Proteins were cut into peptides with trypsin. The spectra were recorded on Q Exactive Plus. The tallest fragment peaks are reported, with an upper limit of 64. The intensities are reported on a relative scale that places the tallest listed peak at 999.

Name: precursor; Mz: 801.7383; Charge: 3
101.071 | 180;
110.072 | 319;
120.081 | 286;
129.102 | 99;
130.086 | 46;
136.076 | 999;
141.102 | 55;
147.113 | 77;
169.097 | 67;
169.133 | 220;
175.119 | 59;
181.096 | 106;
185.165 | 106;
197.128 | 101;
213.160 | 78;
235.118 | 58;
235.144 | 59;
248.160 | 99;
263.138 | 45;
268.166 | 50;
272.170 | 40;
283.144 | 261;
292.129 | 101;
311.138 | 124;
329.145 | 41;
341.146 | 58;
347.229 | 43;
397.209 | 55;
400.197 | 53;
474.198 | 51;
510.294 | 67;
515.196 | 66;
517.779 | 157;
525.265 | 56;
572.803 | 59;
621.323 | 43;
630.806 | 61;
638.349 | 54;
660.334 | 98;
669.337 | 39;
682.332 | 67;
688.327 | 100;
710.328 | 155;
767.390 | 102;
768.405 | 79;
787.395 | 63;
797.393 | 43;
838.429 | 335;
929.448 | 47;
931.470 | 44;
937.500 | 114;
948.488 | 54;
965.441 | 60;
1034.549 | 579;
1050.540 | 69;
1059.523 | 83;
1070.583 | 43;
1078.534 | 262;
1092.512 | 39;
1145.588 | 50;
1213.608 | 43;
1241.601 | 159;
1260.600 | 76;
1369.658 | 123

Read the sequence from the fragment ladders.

For the precursor at m/z 801.7383 in charge state 3+, the neutral mass is 2402.193 Da.

y series, C-terminal end first, starting from the mass of water plus a proton (19.018):
y1 147.113: +128.095 = K
y2 248.160: +101.047 = T
y3 347.229: +99.069 = V
y4 510.294: +163.065 = Y
y5 638.349: +128.055 = Q
y6 767.390: +129.041 = E
y7 838.429: +71.039 = A
y8 937.500: +99.071 = V
y9 1034.549: +97.049 = P
Going from the last y ion to the whole peptide (MH+): 1368.65 = residues left unassigned

b ions read from the N-terminal end; the starting point is a proton (1.007):
b2 311.138: +310.131 = a gap consistent with F + Y
b3 474.198: +163.060 = Y
b5 710.328: +236.130 = a gap consistent with H + V
b 965.441: +255.113 = residues left unassigned
b 1078.534: +113.093 = L/I
b 1241.601: +163.067 = Y
b 1369.658: +128.057 = Q

What the steps support is <gap 310.131>Y<gap 236.130><gap 255.113>LYQPVAEQYVTK; they leave the rest open. I and L are not distinguished.

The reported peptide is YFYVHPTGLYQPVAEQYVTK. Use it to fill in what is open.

- YF: calculated 310.132, observed 310.131
- VH: calculated 236.127, observed 236.130
- PTG: calculated 255.122, observed 255.113
The whole peptide comes to 2402.195 Da, against 2402.193 measured.

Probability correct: 99%
Peaks accounted for:
101.07	imm Q
110.07	imm H
120.08	imm F
129.10	y_1-H2O
130.09	y_1-NH3
136.08	imm Y
147.11	y_1
169.13	internal-PV-CO
197.13	internal-PV
235.12	internal-HP
235.14	internal-YV-CO
248.16	y_2
263.14	internal-YV
268.17	internal-PVA
283.14	a_2
292.13	internal-YQ
311.14	b_2
329.15	internal-AEQ
347.23	y_3
397.21	internal-PVAE
400.20	internal-YVH
474.20	b_3
510.29	y_4
517.78	y_9^2+
525.27	internal-PVAEQ
572.80	y_10-H2O^2+
621.32	y_5-NH3
638.35	y_5
660.33	internal-PTGLYQ
682.33	a_5
688.33	internal-PVAEQY
710.33	b_5
767.39	y_6
838.43	y_7
937.50	y_8
965.44	b_8
1034.55	y_9
1050.54	a_9
1078.53	b_9
1145.59	y_10-NH3
1213.61	a_10
1241.60	b_10
1369.66	b_11